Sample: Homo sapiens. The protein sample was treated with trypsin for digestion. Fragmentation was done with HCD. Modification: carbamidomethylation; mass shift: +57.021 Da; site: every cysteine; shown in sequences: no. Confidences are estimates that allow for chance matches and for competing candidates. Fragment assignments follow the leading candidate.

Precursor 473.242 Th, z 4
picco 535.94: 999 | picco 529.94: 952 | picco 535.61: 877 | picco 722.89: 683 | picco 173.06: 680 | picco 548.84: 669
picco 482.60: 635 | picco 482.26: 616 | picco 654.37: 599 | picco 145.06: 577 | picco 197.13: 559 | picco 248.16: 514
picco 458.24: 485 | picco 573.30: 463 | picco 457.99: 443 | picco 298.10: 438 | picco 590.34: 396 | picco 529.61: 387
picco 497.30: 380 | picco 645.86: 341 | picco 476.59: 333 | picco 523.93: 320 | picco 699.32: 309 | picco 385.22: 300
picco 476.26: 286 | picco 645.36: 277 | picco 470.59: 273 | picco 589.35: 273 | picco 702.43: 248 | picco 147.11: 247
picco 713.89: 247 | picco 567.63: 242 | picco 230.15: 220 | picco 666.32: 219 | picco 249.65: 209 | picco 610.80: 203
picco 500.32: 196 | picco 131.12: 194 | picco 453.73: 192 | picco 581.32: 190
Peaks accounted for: y(1) at 147.11; y(2) at 248.16; y(3) at 385.22; y(4)^2 at 249.65; y(8)^2 at 497.30; y(9)^2 at 590.34; y(10)^2 at 654.37; y(11)^2 at 722.89; y(11)^3 at 482.26; y(12)^3 at 535.61; y(13)^3 at 573.30; b(1) at 173.06; y(2)-H2O at 230.15; y(10)-H2O^2 at 645.36; y(10)-NH3^2 at 645.86; y(11)-H2O^2 at 713.89; a(1) at 145.06; int. CH at 298.10; y(11)^3 13C at 482.60; y(12)^3 13C at 535.94
First choice: (carb)-ELCHQWLRPEIHTK, near certain
Formula: C83H128N26O23S | Bond coverage: 10 of 13 | Protein match: Zinc finger and SCAN domain-containing protein 31 (ZSCAN31, Q96LW9) | Protein's organism: Homo sapiens | Neutral mass: 1888.939 Da | Residues whose order the peaks leave open: L7-E10